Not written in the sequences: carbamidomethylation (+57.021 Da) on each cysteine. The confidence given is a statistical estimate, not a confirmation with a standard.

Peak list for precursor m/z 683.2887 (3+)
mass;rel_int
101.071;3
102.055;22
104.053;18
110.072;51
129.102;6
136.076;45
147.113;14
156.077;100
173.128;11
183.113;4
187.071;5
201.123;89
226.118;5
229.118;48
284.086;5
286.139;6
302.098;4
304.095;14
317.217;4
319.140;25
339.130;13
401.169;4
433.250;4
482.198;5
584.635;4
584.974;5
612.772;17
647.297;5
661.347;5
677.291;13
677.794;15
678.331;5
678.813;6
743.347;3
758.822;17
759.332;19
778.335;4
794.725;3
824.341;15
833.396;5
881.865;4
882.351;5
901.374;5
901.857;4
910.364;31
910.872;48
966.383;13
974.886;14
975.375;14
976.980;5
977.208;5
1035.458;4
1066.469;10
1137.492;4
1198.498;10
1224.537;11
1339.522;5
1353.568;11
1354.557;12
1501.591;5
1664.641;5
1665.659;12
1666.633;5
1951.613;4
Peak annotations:
102.06,immonium E
104.05,immonium M
110.07,immonium H
136.08,immonium Y
156.08,y(1)
187.07,EG internal
201.12,a(2)
229.12,b(2)
284.09,EGD-H2O internal
286.14,b(3)
302.10,EGD internal
304.10,GDM internal
319.14,y(2)
401.17,b(4)
482.20,y(3)
612.77,y(10)²⁺
677.29,y(11)²⁺
677.79,y(11)²⁺ isotope
758.82,y(12)²⁺
824.34,y(13)²⁺
881.87,y(14)²⁺
901.37,y(15)-H2O²⁺
901.86,y(15)-NH3²⁺
910.36,y(15)²⁺
910.87,y(15)²⁺ isotope
966.38,y(16)-NH3²⁺
974.89,y(16)²⁺
1066.47,y(8)
1137.49,y(9)
1224.54,y(10)
1353.57,y(11)
ID: VEGDMYESANNRAEYYH
Estimated probability: 0.99
Modified residues: none; Precursor mass error: +3.2 ppm; Bond coverage: 12 of 16; Source protein: Histone acetyltransferase p300 (EP300, Q09472); Species: Homo sapiens; Precursor neutral mass: 2046.844 Da

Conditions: This sample is of Homo sapiens origin. These are HCD spectra.